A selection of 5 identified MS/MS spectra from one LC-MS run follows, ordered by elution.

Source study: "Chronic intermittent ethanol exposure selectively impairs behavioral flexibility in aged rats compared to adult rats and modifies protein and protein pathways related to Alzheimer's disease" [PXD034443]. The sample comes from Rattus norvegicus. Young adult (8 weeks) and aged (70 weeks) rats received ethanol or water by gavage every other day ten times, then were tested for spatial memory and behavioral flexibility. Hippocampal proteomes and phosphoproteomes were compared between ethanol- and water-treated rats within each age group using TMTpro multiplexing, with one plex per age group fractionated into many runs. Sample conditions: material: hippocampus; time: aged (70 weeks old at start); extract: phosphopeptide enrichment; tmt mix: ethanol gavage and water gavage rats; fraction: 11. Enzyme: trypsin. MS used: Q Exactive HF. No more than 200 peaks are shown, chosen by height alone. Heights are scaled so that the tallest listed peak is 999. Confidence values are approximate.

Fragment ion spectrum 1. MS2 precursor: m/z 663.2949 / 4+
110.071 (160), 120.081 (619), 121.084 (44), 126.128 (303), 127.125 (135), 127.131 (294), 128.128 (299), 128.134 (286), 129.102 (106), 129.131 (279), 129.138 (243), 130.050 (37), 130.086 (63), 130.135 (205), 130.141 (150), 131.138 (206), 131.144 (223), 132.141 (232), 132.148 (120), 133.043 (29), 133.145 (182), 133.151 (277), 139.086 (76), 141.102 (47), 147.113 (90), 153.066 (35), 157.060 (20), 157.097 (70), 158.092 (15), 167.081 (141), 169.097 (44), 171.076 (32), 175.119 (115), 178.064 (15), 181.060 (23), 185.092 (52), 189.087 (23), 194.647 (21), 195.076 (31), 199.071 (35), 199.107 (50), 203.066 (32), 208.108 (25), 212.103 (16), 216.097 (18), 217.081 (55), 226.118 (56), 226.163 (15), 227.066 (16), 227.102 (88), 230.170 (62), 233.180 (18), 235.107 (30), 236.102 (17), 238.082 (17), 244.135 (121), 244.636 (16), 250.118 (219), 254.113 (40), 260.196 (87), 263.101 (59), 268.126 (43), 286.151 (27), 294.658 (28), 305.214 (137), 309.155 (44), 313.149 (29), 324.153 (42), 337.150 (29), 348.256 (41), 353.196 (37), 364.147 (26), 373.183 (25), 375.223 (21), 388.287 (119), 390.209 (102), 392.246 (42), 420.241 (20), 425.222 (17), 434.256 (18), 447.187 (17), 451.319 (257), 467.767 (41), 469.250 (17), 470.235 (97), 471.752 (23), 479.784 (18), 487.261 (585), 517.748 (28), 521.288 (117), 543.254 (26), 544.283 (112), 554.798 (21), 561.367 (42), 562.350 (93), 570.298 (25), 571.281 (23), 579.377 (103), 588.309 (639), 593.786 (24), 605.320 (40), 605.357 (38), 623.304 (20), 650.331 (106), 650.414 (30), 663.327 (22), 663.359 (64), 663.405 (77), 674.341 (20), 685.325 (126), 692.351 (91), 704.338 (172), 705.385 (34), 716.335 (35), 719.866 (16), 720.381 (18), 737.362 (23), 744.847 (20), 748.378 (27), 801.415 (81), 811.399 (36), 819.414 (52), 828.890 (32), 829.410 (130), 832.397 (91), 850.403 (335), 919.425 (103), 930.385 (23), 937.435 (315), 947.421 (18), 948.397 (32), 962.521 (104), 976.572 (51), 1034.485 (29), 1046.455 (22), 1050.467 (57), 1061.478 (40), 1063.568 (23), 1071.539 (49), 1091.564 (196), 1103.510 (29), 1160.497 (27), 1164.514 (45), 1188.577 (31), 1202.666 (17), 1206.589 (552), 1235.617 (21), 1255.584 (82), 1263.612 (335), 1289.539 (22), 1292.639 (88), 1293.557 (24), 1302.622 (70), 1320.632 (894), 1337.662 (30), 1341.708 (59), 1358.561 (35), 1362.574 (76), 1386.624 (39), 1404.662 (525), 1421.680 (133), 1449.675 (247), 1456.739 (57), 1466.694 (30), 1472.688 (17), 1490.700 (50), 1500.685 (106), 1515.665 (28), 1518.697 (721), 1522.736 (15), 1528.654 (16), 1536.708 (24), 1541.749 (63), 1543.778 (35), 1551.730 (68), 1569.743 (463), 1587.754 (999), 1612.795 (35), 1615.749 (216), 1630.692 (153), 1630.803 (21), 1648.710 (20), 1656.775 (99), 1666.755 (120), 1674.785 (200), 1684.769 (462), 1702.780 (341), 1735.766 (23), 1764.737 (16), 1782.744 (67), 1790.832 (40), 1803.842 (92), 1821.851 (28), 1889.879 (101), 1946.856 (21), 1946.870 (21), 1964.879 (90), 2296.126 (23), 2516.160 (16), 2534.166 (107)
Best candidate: [+304.2071]-ERDSGLEDGGES[+79.9663]PSFDTPSQR 95%
Theoretical neutral mass: 2649.1516 Da
Protein match: Sodium-driven chloride bicarbonate exchanger (Slc4a10, Q80ZA5)
Explained peaks: 1320.632 = b10, 1518.697 = b12-H3PO4, 588.309 = y5, 120.081 = immonium F, 487.261 = y4, 1206.589 = b8, 1702.780 = b14-H3PO4, 1263.612 = b9, 850.403 = y7, 937.435 = y8, 126.128 = reporter ion, 128.128 = reporter ion, 127.131 = reporter ion, 128.134 = reporter ion, 129.131 = reporter ion, 133.151 = reporter ion, 1449.675 = b11, 129.138 = reporter ion, 132.141 = reporter ion, 131.144 = reporter ion, 1615.749 = b13-H3PO4, 131.138 = reporter ion, 130.135 = reporter ion, 1091.564 = b7, 133.145 = reporter ion, 130.141 = reporter ion, 167.081 = int(PS-H2O), 305.214 = tag ion, 127.125 = reporter ion, 1421.680 = a11, 685.325 = y6-H2O, 244.135 = y4^2+, 132.148 = reporter ion, 175.119 = y1, 962.521 = b6, 919.425 = y8-H2O, 390.209 = y3, 470.235 = y4-NH3, 1964.879 = b16-H3PO4, 1292.639 = a10, 1302.622 = b10-H2O, 157.097 = int(PS-CO), 1782.744 = b14-H2O, 263.101 = int(FD), 217.081 = int(DT), 185.092 = int(PS), 199.107 = int(TP), 121.084 = immonium F isotope, 353.196 = b3^2+, 716.335 = b11-H2O^2+, 199.071 = int(DT-H2O), 705.385 = b3, 203.066 = int(DS), 1188.577 = b8-H2O, 235.107 = int(SF), 1103.510 = y10-H3PO4, 313.149 = int(PSQ), 1034.485 = y9, 517.748 = y9^2+, 294.658 = y5^2+, 286.151 = y2-NH3, 364.147 = int(FDT), 373.183 = y3-NH3, 570.298 = y5-H2O, 1063.568 = a7, 189.087 = int(DT-CO), 571.281 = y5-NH3, 1235.617 = a9, 623.304 = b9-H2O^2+, 216.097 = int(SQ), 434.256 = b1, 425.222 = b5^2+, 447.187 = int(PSFD), 469.250 = y4-H2O, 244.636 = y4^2+ isotope, 158.092 = y1-NH3

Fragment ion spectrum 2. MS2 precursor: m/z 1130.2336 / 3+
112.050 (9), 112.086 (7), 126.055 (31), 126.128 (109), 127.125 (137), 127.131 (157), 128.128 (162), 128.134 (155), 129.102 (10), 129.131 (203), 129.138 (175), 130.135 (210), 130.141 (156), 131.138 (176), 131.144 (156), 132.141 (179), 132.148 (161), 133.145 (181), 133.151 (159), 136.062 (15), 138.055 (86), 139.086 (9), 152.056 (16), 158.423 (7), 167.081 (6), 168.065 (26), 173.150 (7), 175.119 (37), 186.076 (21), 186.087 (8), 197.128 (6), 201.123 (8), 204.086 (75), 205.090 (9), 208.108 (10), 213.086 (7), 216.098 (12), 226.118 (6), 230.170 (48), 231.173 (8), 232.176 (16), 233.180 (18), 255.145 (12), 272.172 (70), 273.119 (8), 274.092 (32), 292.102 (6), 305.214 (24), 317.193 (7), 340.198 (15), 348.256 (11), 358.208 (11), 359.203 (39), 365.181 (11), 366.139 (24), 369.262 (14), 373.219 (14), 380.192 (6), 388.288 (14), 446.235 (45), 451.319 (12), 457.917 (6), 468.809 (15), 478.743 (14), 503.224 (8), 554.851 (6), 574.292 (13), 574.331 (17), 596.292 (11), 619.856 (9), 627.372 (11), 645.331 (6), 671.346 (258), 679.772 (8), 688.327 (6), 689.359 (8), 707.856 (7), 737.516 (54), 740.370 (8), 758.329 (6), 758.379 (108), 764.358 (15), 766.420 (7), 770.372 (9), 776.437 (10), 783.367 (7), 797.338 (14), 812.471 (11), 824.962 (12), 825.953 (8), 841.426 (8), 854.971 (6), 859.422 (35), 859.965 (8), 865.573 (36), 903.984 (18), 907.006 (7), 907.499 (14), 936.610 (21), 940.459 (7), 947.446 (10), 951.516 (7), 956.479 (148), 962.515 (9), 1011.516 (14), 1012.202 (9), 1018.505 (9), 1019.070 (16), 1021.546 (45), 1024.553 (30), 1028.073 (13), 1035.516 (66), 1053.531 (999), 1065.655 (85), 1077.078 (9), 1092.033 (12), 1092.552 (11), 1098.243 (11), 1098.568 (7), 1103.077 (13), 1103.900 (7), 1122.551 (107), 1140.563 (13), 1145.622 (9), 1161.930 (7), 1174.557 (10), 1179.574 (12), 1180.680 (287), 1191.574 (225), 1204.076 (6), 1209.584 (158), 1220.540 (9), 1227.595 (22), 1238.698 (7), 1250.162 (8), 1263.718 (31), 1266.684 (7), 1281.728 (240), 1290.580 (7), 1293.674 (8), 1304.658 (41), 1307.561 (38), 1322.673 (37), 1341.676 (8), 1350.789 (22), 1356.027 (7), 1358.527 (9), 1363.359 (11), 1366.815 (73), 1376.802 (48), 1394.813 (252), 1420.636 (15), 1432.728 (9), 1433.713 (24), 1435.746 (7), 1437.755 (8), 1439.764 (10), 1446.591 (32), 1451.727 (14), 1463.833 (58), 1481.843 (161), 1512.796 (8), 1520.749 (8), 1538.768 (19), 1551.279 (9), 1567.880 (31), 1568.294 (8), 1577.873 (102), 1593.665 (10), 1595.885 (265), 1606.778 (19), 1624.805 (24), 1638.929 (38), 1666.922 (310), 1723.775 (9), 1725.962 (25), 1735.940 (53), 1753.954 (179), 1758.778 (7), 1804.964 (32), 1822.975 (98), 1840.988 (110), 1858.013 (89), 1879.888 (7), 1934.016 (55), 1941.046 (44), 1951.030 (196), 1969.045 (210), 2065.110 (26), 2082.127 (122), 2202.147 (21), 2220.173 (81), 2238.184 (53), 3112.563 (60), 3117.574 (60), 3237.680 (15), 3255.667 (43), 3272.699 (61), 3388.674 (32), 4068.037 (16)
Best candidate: [+304.2071]-K[+304.2071]QAEDTISNASSQLSS[+79.9663]PPTSPQSSPR 90%; else [+304.2071]-K[+304.2071]QAEDTISNASSQLS[+79.9663]SPPTSPQSSPR 10%
Too few site-determining ions to place the modification firmly.
Theoretical neutral mass: 3387.6805 Da
Protein match: Rap guanine nucleotide exchange factor 2 (Rapgef2, F1M386)
Explained peaks, taking the likeliest candidate: 1053.531 = y10, 1666.922 = b10, 1180.680 = b5, 1595.885 = b9, 671.346 = y6, 1394.813 = b7, 1281.728 = b6, 1969.045 = b13, 130.135 = reporter ion, 129.131 = reporter ion, 1951.030 = b13-H2O, 133.145 = reporter ion, 132.141 = reporter ion, 1753.954 = b11, 131.138 = reporter ion, 129.138 = reporter ion, 128.128 = reporter ion, 132.148 = reporter ion, 1481.843 = b8, 133.151 = reporter ion, 1209.584 = y12-H3PO4, 127.131 = reporter ion, 130.141 = reporter ion, 131.144 = reporter ion, 128.134 = reporter ion, 956.479 = y9, 127.125 = reporter ion, 2082.127 = b14, 1840.988 = b12, 126.128 = reporter ion, 758.379 = y7, 1122.551 = y11-H3PO4, 1577.873 = b9-H2O, 1822.975 = b12-H2O, 1065.655 = b4, 1366.815 = a7, 272.172 = y2, 1035.516 = y10-H2O, 1463.833 = b8-H2O, 737.516 = b1, 2238.184 = b16-H3PO4, 1735.940 = b11-H2O, 1376.802 = b7-H2O, 446.235 = y4, 1941.046 = a13, 359.203 = y3, 1638.929 = a10, 1307.561 = y12, 1322.673 = y13-H3PO4, 175.119 = y1, 865.573 = b2, 859.422 = y8, 3388.674 = precursor, 1263.718 = b6-H2O, 2065.110 = b14-NH3, 1725.962 = a11, 305.214 = tag ion, 936.610 = b3, 468.809 = b3^2+, 1420.636 = y13, 478.743 = y9^2+, 369.262 = b1^2+, 574.292 = y5, 824.962 = b10-H2O^2+, 216.098 = int(SQ), 255.145 = y2-NH3, 1220.540 = y11, 186.087 = int(NA), 273.119 = int(SNA), 740.370 = y7-H2O, 201.123 = int(IS), 112.086 = immonium R-NH3, 226.118 = int(PQ)

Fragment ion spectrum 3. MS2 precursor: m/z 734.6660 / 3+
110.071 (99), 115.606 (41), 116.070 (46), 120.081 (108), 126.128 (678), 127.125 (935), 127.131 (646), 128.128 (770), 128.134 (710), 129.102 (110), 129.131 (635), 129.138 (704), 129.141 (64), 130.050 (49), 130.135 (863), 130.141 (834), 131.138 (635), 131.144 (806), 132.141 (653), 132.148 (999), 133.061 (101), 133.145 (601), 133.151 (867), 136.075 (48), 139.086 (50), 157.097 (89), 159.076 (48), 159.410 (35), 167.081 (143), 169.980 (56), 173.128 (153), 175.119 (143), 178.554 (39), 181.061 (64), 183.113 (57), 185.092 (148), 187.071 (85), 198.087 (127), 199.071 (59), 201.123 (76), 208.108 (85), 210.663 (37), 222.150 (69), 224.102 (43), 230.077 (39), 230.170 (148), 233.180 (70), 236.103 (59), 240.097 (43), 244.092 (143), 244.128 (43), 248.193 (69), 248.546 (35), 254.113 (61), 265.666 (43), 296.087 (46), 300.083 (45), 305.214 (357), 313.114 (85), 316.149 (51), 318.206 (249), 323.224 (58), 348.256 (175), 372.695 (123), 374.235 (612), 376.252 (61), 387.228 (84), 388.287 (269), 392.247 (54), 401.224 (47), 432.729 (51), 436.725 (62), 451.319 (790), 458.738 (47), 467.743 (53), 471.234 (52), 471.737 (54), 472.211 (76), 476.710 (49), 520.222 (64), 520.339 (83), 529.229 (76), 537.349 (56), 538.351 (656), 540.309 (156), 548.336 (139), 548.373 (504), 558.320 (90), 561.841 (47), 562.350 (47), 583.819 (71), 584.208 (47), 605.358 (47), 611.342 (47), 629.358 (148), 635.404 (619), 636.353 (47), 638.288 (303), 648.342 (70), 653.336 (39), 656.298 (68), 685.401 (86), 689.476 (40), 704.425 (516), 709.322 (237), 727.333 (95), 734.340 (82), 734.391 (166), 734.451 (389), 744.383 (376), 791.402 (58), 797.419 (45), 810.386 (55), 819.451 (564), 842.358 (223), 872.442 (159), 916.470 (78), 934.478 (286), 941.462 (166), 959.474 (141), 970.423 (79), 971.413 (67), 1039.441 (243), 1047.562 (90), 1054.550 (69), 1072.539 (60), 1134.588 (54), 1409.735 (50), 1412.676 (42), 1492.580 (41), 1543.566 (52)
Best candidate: [+304.2071]-S[+79.9663]PSADQSLDDS[+79.9663]PSK[+304.2071] 99%
Theoretical neutral mass: 2200.9787 Da
Explained peaks: 132.148 = reporter ion, 127.125 = reporter ion, 133.151 = reporter ion, 130.135 = reporter ion, 130.141 = reporter ion, 131.144 = reporter ion, 451.319 = y1, 128.128 = reporter ion, 128.134 = reporter ion, 129.138 = reporter ion, 126.128 = reporter ion, 538.351 = y2, 132.141 = reporter ion, 127.131 = reporter ion, 129.131 = reporter ion, 131.138 = reporter ion, 635.404 = y3, 133.145 = reporter ion, 819.451 = y5-H3PO4, 704.425 = y4-H3PO4, 744.383 = b5-H3PO4, 305.214 = tag ion, 638.288 = b3-H2O, 934.478 = y6-H3PO4, 318.206 = y3^2+, 1039.441 = b7-H2O, 709.322 = b4-H2O, 842.358 = b5, 872.442 = b6-H3PO4, 173.128 = int(SL-CO), 185.092 = int(PS), 629.358 = b4-H3PO4, 167.081 = int(PS-H2O), 244.092 = int(DQ), 959.474 = b7-H3PO4, 727.333 = b4, 1047.562 = y7-H3PO4, 558.320 = b3-H3PO4, 157.097 = int(PS-CO), 187.071 = int(AD), 520.339 = y2-H2O, 970.423 = b6, 201.123 = int(SL), 472.211 = b1, 656.298 = b3, 129.141 = reporter ion, 183.113 = int(SL-H2O), 1134.588 = y8-H3PO4, 467.743 = y6-H3PO4^2+, 316.149 = int(SLD), 159.076 = int(SA)

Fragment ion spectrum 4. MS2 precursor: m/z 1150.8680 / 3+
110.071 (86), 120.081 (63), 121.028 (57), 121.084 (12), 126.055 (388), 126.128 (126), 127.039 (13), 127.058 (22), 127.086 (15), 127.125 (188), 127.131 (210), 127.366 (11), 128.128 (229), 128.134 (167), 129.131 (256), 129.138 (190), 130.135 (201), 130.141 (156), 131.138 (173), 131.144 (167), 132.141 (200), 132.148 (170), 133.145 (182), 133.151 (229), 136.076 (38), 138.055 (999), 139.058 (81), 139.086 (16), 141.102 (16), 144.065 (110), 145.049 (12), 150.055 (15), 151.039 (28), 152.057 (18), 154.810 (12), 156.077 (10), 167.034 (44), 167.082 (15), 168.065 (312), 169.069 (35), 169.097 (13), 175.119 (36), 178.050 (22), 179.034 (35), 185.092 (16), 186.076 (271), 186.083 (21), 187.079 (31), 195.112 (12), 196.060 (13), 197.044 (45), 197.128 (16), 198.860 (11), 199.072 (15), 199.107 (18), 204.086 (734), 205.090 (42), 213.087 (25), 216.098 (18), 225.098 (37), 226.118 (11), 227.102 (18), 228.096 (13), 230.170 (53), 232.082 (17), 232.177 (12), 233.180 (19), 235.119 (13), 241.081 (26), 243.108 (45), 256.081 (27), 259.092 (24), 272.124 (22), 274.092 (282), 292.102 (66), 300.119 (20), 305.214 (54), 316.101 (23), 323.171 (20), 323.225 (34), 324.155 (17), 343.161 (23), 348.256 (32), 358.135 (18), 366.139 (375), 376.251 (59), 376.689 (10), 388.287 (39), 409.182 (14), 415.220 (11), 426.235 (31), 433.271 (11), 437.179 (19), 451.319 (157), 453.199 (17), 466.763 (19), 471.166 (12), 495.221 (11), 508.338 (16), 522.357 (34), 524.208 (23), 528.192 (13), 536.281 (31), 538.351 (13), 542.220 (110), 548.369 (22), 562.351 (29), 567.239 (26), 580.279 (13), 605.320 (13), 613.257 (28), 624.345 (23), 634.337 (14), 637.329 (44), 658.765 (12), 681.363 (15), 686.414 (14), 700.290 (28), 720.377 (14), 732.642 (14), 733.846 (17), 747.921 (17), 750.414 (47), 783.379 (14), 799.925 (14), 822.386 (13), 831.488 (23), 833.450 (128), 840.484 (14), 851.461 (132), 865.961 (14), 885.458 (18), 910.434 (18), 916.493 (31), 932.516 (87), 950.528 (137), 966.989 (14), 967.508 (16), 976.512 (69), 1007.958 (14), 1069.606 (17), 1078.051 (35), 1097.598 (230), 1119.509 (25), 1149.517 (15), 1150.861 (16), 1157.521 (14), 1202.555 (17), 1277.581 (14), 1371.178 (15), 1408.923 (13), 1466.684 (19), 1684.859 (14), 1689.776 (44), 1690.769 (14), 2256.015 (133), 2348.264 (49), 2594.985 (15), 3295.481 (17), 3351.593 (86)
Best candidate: [+304.2071]-AC[+57.0215]TLTVFPPEENPGS[+79.9663]PSRESPLSAPSDHS 98%
Theoretical neutral mass: 3449.5771 Da
Protein match: Kelch-like 9 (Drosophila) (Klhl9, B5DEL5)
Explained peaks: 129.131 = reporter ion, 1097.598 = b7, 128.128 = reporter ion, 133.151 = reporter ion, 127.131 = reporter ion, 130.135 = reporter ion, 132.141 = reporter ion, 129.138 = reporter ion, 127.125 = reporter ion, 133.145 = reporter ion, 131.138 = reporter ion, 132.148 = reporter ion, 128.134 = reporter ion, 131.144 = reporter ion, 130.141 = reporter ion, 950.528 = b6, 2256.015 = y22-H3PO4, 851.461 = b5, 833.450 = b5-H2O, 126.128 = reporter ion, 542.220 = y5, 932.516 = b6-H2O, 110.071 = immonium H, 120.081 = immonium F, 376.251 = b1, 305.214 = tag ion, 750.414 = b4, 243.108 = y2, 1689.776 = y17-H3PO4, 637.329 = b3, 225.098 = y2-H2O, 348.256 = a1, 536.281 = b2, 613.257 = y6, 700.290 = y7, 567.239 = int(PPEEN), 524.208 = y5-H2O, 343.161 = int(SAPS), 300.119 = int(PSD), 1466.684 = y14, 437.179 = int(PSDH), 358.135 = y3, 733.846 = y14^2+, 453.199 = int(PPEE), 324.155 = int(PPE), 1069.606 = a7, 1150.861 = precursor^3+, 1690.769 = y17-H3PO4 isotope, 121.084 = immonium F isotope

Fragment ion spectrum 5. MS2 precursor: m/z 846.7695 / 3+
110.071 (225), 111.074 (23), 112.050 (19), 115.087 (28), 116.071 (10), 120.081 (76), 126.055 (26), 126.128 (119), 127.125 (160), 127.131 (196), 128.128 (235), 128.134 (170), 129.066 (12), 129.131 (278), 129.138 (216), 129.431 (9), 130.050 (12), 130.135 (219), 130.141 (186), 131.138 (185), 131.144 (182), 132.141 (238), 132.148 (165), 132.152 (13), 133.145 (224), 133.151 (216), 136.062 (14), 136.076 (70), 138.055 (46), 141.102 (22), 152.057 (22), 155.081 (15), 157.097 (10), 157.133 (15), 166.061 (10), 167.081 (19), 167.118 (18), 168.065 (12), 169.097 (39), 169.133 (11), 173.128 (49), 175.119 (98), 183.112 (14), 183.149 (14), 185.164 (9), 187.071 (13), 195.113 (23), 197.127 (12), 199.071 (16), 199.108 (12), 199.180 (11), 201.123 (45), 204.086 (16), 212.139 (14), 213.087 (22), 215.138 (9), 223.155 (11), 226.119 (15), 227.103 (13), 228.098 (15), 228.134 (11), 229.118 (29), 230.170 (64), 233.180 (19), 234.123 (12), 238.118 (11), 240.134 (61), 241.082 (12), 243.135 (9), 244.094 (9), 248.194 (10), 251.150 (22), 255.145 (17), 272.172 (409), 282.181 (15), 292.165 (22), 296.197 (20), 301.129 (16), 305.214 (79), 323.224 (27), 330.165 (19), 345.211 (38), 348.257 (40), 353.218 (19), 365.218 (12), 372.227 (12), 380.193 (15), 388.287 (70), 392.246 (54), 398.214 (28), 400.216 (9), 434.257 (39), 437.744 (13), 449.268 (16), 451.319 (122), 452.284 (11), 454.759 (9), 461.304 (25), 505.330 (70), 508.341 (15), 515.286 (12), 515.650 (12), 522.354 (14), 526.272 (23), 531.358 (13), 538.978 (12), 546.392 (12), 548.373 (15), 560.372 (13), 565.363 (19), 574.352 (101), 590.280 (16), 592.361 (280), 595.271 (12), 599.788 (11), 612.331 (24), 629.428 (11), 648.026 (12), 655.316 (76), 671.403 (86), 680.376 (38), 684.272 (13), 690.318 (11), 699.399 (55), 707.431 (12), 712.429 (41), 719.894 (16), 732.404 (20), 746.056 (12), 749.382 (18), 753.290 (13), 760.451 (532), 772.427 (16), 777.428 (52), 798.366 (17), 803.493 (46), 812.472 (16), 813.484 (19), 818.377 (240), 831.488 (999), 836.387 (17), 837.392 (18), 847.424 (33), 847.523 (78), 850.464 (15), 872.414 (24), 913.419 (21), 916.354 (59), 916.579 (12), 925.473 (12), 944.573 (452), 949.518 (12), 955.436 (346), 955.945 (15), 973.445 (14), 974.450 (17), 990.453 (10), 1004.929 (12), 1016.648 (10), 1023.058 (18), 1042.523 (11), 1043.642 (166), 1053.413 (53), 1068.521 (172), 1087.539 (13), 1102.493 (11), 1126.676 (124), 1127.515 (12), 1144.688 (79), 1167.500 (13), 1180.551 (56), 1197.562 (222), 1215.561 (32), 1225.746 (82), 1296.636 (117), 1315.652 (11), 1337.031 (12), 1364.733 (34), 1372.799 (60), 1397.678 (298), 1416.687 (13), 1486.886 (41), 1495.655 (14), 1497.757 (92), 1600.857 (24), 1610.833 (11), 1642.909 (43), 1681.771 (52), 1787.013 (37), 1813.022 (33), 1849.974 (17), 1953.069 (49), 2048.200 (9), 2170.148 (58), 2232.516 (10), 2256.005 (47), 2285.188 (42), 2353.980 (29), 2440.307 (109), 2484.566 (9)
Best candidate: [+304.2071]-SLSPAAIVTVELHYEQGS[+79.9663]PR 99%
Theoretical neutral mass: 2537.2852 Da
Protein match: C2CD2-like (C2cd2l, F7EUW3)
Explained peaks: 831.488 = b6, 760.451 = b5, 944.573 = b7, 272.172 = y2, 955.436 = y8-H3PO4, 1397.678 = y12-H3PO4, 592.361 = b3, 129.131 = reporter ion, 818.377 = y7-H3PO4, 132.141 = reporter ion, 128.128 = reporter ion, 110.071 = immonium H, 133.145 = reporter ion, 1197.562 = y10-H3PO4, 130.135 = reporter ion, 129.138 = reporter ion, 133.151 = reporter ion, 127.131 = reporter ion, 130.141 = reporter ion, 131.138 = reporter ion, 131.144 = reporter ion, 1068.521 = y9-H3PO4, 128.134 = reporter ion, 1043.642 = b8, 132.148 = reporter ion, 127.125 = reporter ion, 1126.676 = b9-H2O, 126.128 = reporter ion, 1296.636 = y11-H3PO4, 574.352 = b3-H2O, 175.119 = y1, 671.403 = b4-H2O, 1225.746 = b10-H2O, 1144.688 = b9, 305.214 = tag ion, 655.316 = y6-H3PO4, 505.330 = b2, 136.076 = immonium Y, 240.134 = int(PAA), 1372.799 = b11, 916.354 = y7, 392.246 = b1, 1053.413 = y8, 173.128 = int(LS-CO), 803.493 = a6, 201.123 = int(LS), 169.097 = int(PA), 229.118 = int(VE), 398.214 = y4-H3PO4, 111.074 = immonium H isotope, 526.272 = y5-H3PO4, 251.150 = int(LH), 141.102 = int(PA-CO), 813.484 = b6-H2O, 353.218 = int(PAAI), 330.165 = int(TVE), 255.145 = y2-NH3, 301.129 = int(HY), 380.193 = int(ELH), 183.112 = int(LS-H2O), 1495.655 = y12, 132.152 = reporter ion, 753.290 = y6, 916.579 = a7, 452.284 = int(PAAIV), 223.155 = int(LH-CO), 243.135 = int(EL), 215.138 = int(EL-CO)